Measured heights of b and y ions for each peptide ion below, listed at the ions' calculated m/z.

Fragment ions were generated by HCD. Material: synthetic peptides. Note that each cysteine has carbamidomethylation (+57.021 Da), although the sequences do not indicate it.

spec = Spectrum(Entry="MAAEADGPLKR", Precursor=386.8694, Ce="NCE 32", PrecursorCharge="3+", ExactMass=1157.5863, mz_array=[175.119, 203.085, 257.179, 274.122, 285.690, 303.214, 343.203, 378.722, 416.298, 443.243, 478.762, 513.351, 514.280, 570.372, 685.399, 756.436, 885.479, 956.516], intensity_array=[30, 14, 12, 3, 45, 12, 10, 21, 14, 11, 11, 17, 3, 100, 40, 52, 16, 2], ann=["y1", "b2", "y4++", "b3", "y5++", "y2", "y6++", "y7++", "y3", "y8++", "y9++", "y4", "y10++", "y5", "y6", "y7", "y8", "y9"])

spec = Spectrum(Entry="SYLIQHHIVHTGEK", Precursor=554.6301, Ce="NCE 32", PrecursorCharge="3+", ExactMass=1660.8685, mz_array=[147.113, 251.103, 276.155, 286.145, 333.177, 335.680, 364.187, 392.222, 434.225, 440.227, 460.751, 529.281, 571.283, 593.310, 649.852, 670.352, 706.394, 758.389, 783.436, 787.926, 879.447, 920.495, 1057.554, 1185.612], intensity_array=[8, 44, 1, 1, 9, 1, 14, 1, 15, 1, 9, 30, 16, 13, 52, 19, 100, 1, 18, 8, 3, 27, 14, 2], ann=["y1", "b2", "y2", "y5++", "y3", "y6++", "b3", "y7++", "y4", "b7++", "y8++", "y9++", "y5", "y10++", "y11++", "y6", "y12++", "b13++", "y7", "y13++", "b7", "y8", "y9", "y10"])

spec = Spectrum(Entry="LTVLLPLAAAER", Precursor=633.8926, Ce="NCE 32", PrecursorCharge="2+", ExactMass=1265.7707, mz_array=[175.119, 215.139, 314.207, 364.208, 375.199, 420.751, 427.292, 446.236, 517.273, 540.376, 630.357, 727.410, 840.494, 953.578, 1052.646, 1153.694], intensity_array=[5, 7, 15, 7, 1, 2, 14, 2, 3, 1, 2, 100, 20, 15, 8, 1], ann=["y1", "b2", "b3", "y7++", "y3", "y8++", "b4", "y4", "y5", "b5", "y6", "y7", "y8", "y9", "y10", "y11"])

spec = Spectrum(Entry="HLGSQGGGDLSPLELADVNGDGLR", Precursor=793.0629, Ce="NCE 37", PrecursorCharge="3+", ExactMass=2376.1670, mz_array=[175.119, 251.150, 308.172, 345.224, 395.204, 405.180, 505.239, 517.273, 523.262, 553.765, 580.284, 631.316, 637.305, 694.327, 730.384, 731.370, 809.354, 845.411, 916.448, 922.438, 1009.470, 1029.532, 1158.575, 1219.607, 1271.659, 1348.649, 1368.712], intensity_array=[42, 34, 9, 100, 7, 9, 17, 26, 19, 16, 7, 49, 6, 15, 73, 20, 73, 73, 85, 28, 94, 42, 31, 13, 6, 13, 10], ann=["y1", "b2", "b3", "y3", "b4", "b9++", "b11++", "y5", "b5", "b12++", "b6", "y6", "b7", "b8", "y7", "b15++", "b9", "y8", "y9", "b10", "b11", "y10", "y11", "b13", "y12", "b14", "y13"])

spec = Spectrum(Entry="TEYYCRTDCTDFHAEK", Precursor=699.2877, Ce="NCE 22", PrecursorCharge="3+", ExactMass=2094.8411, mz_array=[231.098, 394.161, 504.216, 631.320, 690.304, 770.319, 851.851, 933.383, 997.904], intensity_array=[34, 5, 3, 2, 16, 10, 31, 100, 4], ann=["b2", "b3", "y8++", "y5", "y11++", "y12++", "y13++", "y14++", "y15++"])

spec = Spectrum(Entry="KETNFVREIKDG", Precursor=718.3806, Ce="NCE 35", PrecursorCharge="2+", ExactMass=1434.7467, mz_array=[191.066, 258.145, 319.161, 359.193, 359.198, 432.245, 502.762, 559.304, 589.812, 620.304, 623.351, 654.333, 680.865, 717.389, 719.372, 816.457, 875.473, 963.526, 1004.516, 1077.569, 1117.600, 1178.616, 1245.695, 1307.659], intensity_array=[7, 28, 53, 10, 10, 9, 20, 12, 9, 5, 38, 8, 28, 26, 8, 32, 6, 38, 24, 38, 44, 100, 4, 42], ann=["y2", "b2", "y3", "b3", "y6++", "y4", "b8++", "b9++", "y10++", "b5", "b10++", "y11++", "b11++", "y6", "b6", "y7", "b7", "y8", "b8", "y9", "b9", "y10", "b10", "y11"])

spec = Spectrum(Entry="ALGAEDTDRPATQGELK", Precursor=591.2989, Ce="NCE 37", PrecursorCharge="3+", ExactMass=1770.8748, mz_array=[147.113, 185.128, 242.150, 260.197, 446.261, 500.283, 608.320, 665.833, 730.355, 765.873, 794.384, 843.457, 999.558], intensity_array=[46, 29, 20, 52, 13, 21, 34, 14, 17, 19, 100, 13, 12], ann=["y1", "b2", "b3", "y2", "y4", "y9++", "y11++", "y12++", "y13++", "y14++", "y15++", "y8", "y9"])

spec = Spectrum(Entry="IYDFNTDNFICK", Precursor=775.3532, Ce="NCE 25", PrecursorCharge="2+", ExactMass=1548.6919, mz_array=[147.113, 277.155, 307.143, 392.182, 420.228, 506.232, 539.250, 567.296, 579.766, 637.280, 653.293, 681.339, 718.811, 754.341, 796.366, 869.368, 897.413, 983.411, 1011.456, 1130.479, 1158.525, 1243.563, 1273.552, 1436.615], intensity_array=[8, 33, 33, 44, 11, 2, 4, 7, 3, 2, 4, 12, 13, 2, 18, 1, 32, 1, 45, 4, 32, 2, 100, 16], ann=["y1", "b2", "y2", "b3", "y3", "y8++", "b4", "y4", "y9++", "y10++", "b5", "y5", "y11++", "b6", "y6", "b7", "y7", "b8", "y8", "b9", "y9", "b10", "y10", "y11"])

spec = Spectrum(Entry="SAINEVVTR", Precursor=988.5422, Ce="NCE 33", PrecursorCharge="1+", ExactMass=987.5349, mz_array=[175.119, 272.160, 276.167, 375.235, 386.203, 474.303, 515.246, 603.346, 614.314, 713.383, 717.389, 830.473], intensity_array=[81, 18, 19, 18, 26, 81, 100, 19, 53, 17, 8, 8], ann=["y1", "b3", "y2", "y3", "b4", "y4", "b5", "y5", "b6", "b7", "y6", "y7"])

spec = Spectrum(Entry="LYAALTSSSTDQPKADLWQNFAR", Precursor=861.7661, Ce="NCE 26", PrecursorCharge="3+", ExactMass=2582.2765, mz_array=[175.119, 246.156, 277.155, 348.192, 393.224, 419.229, 507.267, 532.313, 624.828, 633.361, 635.326, 673.354, 737.383, 794.897, 821.405, 845.421, 888.937, 932.453, 934.489, 975.969, 1026.493, 1049.516, 1083.035, 1110.531, 1118.553, 1120.553, 1154.072, 1235.604, 1345.701], intensity_array=[12, 3, 100, 82, 3, 51, 6, 14, 3, 5, 8, 11, 6, 5, 12, 8, 13, 25, 13, 49, 87, 9, 37, 7, 35, 15, 42, 4, 20], ann=["y1", "y2", "b2", "b3", "y3", "b4", "y4", "b5", "y10++", "b6", "y5", "y11++", "y12++", "y13++", "y6", "y14++", "y15++", "y16++", "y7", "y17++", "y18++", "y8", "y19++", "b11", "y20++", "y9", "y21++", "y22++", "y11"])

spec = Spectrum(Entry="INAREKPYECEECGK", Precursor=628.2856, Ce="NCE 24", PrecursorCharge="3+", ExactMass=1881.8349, mz_array=[147.113, 204.134, 228.134, 356.709, 364.165, 391.644, 405.235, 486.767, 493.208, 551.288, 584.315, 586.223, 631.303, 650.271, 695.825, 712.410, 760.346, 782.281, 828.361, 840.361, 868.872, 885.383, 911.323, 1074.387, 1171.439, 1299.534], intensity_array=[24, 26, 15, 9, 39, 9, 14, 36, 20, 51, 9, 100, 19, 15, 22, 66, 45, 47, 17, 30, 29, 33, 40, 14, 11, 5], ann=["y1", "y2", "b2", "b6++", "y3", "y6++", "b7++", "b8++", "y4", "b9++", "b5", "y9++", "b10++", "y10++", "b11++", "b6", "b12++", "y6", "y13++", "b13++", "b14++", "y14++", "y7", "y8", "y9", "y10"])

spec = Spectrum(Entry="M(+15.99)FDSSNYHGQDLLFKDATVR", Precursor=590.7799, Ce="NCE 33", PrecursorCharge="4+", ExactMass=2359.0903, mz_array=[175.119, 274.187, 295.111, 345.201, 375.235, 410.138, 418.735, 446.272, 475.277, 500.604, 531.819, 554.958, 561.299, 589.332, 592.972, 621.983, 649.741, 650.994, 653.362, 681.872, 689.394, 738.359, 750.402, 831.934, 836.462, 949.547], intensity_array=[23, 2, 7, 14, 7, 2, 17, 48, 10, 11, 17, 3, 100, 6, 3, 8, 7, 18, 3, 41, 47, 3, 34, 6, 61, 13], ann=["y1", "y2", "b2", "y6++", "y3", "b3", "y7++", "y4", "y8++", "y13+++", "y9++", "y14+++", "y5", "y10++", "y15+++", "y16+++", "b11++", "y17+++", "y11++", "y12++", "y6", "y19+++", "y13++", "y14++", "y7", "y8"])

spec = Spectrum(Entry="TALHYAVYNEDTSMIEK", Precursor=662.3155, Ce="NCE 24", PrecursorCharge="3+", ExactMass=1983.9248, mz_array=[147.113, 173.092, 276.155, 286.176, 329.171, 354.683, 378.706, 389.239, 412.197, 423.235, 460.237, 476.718, 517.259, 520.280, 533.740, 581.780, 586.298, 607.312, 615.271, 639.293, 657.336, 664.806, 689.817, 708.360, 733.333, 756.404, 781.856, 798.854, 823.387, 850.385, 906.927, 919.467, 942.446, 952.429, 1033.510, 1066.472, 1162.553, 1229.535, 1277.580], intensity_array=[8, 4, 13, 1, 3, 3, 6, 10, 1, 5, 6, 2, 12, 10, 11, 15, 6, 28, 14, 4, 34, 1, 4, 43, 1, 100, 1, 1, 67, 1, 3, 36, 1, 36, 13, 27, 2, 5, 1], ann=["y1", "b2", "y2", "b3", "b6++", "y6++", "b7++", "y3", "y7++", "b4", "b8++", "y8++", "b9++", "y4", "y9++", "b10++", "b5", "y5", "y10++", "b11++", "b6", "y11++", "b12++", "y6", "b13++", "b7", "y13++", "b14++", "y7", "y14++", "y15++", "b8", "y16++", "y8", "b9", "y9", "b10", "y10", "b11"])